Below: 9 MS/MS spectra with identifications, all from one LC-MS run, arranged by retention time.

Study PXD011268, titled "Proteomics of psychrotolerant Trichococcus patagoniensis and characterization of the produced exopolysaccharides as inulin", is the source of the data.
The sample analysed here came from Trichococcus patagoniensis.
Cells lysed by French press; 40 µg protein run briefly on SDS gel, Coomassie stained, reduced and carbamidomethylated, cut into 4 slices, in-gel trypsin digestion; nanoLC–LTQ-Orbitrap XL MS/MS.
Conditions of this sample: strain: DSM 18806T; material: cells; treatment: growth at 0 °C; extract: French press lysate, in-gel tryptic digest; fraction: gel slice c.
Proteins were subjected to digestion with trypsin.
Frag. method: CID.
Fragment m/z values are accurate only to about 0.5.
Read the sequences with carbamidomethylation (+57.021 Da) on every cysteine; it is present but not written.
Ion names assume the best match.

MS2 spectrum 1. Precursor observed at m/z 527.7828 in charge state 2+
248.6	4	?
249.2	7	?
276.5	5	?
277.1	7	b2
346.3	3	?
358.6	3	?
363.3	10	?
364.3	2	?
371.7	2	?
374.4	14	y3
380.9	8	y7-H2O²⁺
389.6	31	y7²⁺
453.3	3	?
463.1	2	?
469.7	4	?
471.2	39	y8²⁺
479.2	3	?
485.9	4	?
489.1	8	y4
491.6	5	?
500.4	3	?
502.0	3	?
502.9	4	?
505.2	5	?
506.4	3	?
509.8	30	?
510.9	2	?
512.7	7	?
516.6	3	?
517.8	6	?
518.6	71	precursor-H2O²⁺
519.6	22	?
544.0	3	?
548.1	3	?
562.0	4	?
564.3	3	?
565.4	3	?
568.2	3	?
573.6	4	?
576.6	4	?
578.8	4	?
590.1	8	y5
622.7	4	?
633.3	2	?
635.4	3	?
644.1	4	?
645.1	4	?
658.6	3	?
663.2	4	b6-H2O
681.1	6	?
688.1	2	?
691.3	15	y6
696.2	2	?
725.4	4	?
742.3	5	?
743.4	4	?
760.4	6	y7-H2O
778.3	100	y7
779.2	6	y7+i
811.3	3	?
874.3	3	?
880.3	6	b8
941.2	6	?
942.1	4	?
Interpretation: IYSTTDKAR (confidence 99%)
Molecular formula: C45H75N13O16
Error: +5.3 ppm
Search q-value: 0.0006

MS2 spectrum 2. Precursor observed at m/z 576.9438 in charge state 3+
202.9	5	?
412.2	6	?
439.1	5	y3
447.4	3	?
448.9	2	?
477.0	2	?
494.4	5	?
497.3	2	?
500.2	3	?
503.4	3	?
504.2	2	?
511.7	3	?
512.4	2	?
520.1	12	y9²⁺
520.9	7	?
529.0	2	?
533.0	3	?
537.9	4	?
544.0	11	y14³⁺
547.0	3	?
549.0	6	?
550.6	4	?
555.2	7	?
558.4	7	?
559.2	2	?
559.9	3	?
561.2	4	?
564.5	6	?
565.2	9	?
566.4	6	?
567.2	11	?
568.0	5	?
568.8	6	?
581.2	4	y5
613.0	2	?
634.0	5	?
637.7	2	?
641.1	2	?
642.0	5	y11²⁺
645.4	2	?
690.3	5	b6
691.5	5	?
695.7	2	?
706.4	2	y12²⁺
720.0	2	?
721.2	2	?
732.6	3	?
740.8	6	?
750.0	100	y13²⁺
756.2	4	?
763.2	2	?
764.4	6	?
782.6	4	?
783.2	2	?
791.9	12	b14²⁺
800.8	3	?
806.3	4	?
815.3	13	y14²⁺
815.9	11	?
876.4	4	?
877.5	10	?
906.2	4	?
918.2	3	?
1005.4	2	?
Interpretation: VMSEKDSENKAAYEK (confidence 99%)
Molecular formula: C72H117N19O28S
Error: +3.4 ppm
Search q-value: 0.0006

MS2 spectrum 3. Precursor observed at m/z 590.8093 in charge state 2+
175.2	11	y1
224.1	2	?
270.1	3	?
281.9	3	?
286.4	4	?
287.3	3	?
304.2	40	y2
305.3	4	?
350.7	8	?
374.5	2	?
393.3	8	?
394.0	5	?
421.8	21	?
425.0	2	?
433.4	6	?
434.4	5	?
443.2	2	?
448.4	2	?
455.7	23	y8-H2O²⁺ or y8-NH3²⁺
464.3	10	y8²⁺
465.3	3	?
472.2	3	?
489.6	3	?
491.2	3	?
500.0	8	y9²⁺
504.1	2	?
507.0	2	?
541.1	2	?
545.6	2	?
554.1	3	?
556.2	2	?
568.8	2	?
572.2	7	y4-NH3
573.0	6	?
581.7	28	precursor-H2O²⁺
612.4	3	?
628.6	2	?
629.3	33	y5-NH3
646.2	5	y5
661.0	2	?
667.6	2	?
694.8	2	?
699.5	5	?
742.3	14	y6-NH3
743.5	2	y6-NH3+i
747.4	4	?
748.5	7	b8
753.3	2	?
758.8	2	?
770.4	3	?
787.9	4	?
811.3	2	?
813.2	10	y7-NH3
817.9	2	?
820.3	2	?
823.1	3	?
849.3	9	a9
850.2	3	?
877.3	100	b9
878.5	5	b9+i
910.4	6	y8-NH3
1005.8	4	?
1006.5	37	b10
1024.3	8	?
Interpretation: [Gln->pyro-Glu]-QAAPALGREER (confidence 99%)
Molecular formula: C49H81N17O17
Error: +3.7 ppm
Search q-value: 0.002

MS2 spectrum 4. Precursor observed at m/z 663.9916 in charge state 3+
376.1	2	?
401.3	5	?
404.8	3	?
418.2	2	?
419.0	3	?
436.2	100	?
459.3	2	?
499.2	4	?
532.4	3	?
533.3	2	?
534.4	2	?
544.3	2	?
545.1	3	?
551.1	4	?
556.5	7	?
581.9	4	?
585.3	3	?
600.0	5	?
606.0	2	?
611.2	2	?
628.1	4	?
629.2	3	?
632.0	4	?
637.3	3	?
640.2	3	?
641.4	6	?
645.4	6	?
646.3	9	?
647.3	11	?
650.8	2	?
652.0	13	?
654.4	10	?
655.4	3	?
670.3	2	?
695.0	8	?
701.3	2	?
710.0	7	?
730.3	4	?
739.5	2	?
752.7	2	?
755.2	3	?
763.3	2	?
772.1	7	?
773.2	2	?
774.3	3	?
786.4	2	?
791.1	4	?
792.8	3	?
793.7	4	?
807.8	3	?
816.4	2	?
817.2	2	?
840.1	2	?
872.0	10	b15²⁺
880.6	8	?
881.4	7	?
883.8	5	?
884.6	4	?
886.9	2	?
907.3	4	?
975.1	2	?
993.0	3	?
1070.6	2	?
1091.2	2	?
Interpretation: LRPDSWELDSDTQAQTK (confidence 90%)
Molecular formula: C84H132N24O32
Error: +4.5 ppm
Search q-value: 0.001

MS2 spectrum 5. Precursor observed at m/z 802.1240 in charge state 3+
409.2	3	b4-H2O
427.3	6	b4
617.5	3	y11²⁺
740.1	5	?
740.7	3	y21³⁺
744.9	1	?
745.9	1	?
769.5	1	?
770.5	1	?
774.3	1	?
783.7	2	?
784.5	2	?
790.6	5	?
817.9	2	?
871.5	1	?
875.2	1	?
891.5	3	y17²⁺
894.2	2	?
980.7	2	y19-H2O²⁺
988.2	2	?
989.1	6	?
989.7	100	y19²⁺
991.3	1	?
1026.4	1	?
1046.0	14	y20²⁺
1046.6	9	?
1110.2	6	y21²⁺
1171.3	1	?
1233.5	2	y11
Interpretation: GQKLPVFSGSGLPHKELAAQIAR (confidence 90%)
Molecular formula: C108H178N32O30
Error: +4.8 ppm
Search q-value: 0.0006

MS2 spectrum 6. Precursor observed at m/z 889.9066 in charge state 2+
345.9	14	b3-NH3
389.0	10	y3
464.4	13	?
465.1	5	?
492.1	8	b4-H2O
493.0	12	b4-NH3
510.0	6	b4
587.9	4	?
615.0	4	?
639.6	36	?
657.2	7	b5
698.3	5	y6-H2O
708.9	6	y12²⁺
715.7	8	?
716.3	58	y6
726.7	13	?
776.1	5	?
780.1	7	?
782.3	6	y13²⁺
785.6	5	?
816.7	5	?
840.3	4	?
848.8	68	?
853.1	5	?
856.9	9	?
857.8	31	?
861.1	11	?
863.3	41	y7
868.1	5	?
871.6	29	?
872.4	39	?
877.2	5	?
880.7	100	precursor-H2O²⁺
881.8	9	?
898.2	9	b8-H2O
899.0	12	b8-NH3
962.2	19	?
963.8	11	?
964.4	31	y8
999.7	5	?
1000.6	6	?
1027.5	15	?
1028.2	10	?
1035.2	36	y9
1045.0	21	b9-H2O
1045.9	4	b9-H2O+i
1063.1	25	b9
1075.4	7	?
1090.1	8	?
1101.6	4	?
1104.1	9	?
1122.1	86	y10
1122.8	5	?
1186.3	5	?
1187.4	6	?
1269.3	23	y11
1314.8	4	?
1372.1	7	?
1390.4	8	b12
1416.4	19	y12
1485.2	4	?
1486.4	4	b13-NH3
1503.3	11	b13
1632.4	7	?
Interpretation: QSM[Oxidation]FFSATM[Oxidation]PTEIEK (confidence 99%)
Molecular formula: C77H119N17O27S2
Error: +4.7 ppm
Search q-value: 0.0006

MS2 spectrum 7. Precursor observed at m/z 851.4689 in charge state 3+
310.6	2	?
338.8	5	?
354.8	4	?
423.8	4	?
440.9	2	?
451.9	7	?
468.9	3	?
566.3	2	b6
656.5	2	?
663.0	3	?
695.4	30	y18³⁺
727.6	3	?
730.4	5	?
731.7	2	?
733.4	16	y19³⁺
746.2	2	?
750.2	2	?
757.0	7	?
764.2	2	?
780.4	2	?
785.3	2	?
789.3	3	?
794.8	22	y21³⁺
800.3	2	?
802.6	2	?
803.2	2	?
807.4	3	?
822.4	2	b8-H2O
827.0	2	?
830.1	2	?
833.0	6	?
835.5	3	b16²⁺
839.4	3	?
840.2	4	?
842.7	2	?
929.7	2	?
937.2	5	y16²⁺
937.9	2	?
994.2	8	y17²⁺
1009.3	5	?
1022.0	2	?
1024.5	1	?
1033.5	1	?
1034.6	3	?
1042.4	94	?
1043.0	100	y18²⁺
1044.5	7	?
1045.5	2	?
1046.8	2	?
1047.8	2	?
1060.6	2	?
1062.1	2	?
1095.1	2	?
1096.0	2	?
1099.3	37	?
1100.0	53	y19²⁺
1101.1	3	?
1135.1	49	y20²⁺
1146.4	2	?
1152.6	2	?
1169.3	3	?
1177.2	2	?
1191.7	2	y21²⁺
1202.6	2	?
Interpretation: GLIANPNCSTIQMVVALQPIREK (confidence 90%)
Molecular formula: C110H190N32O33S2
Error: +9.2 ppm
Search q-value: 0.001

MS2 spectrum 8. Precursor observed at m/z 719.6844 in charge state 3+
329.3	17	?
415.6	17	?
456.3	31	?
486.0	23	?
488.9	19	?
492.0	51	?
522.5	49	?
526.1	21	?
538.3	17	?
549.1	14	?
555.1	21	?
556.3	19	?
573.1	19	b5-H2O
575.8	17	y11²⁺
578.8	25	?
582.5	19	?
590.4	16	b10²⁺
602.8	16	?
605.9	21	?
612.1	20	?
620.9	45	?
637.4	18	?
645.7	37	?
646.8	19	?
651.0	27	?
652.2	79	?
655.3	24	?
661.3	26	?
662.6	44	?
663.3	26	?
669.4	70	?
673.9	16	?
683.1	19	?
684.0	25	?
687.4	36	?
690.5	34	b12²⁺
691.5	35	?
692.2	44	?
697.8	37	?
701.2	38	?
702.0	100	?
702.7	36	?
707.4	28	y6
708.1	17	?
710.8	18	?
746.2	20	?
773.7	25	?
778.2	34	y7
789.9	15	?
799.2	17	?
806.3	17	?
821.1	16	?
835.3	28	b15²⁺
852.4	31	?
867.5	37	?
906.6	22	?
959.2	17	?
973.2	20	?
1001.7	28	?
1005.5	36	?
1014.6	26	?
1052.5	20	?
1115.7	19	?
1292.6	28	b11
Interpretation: ACEETLFRDGLSAFADVQK (confidence 90%)
Molecular formula: C93H145N25O32S
Error: +4.9 ppm
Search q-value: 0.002

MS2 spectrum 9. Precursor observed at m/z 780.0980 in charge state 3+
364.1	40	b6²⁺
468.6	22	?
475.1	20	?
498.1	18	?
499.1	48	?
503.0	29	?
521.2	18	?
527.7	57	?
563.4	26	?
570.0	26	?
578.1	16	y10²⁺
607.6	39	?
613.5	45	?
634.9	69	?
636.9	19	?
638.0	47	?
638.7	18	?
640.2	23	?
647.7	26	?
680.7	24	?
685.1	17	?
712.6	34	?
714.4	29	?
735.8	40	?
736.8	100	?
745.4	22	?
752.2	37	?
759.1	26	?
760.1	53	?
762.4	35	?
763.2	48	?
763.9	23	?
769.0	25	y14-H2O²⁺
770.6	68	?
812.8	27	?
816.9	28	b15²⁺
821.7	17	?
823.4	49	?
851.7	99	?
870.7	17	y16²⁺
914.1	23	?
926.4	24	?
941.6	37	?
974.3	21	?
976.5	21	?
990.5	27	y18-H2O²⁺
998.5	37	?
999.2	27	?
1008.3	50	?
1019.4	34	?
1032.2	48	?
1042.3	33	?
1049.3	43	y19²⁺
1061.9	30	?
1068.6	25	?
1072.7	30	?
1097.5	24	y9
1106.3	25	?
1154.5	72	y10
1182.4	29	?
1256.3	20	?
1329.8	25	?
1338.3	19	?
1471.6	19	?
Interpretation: KIVEEKGLSSLGFEDALLSFR (confidence 90%)
Molecular formula: C106H172N26O33
Error: +6.0 ppm
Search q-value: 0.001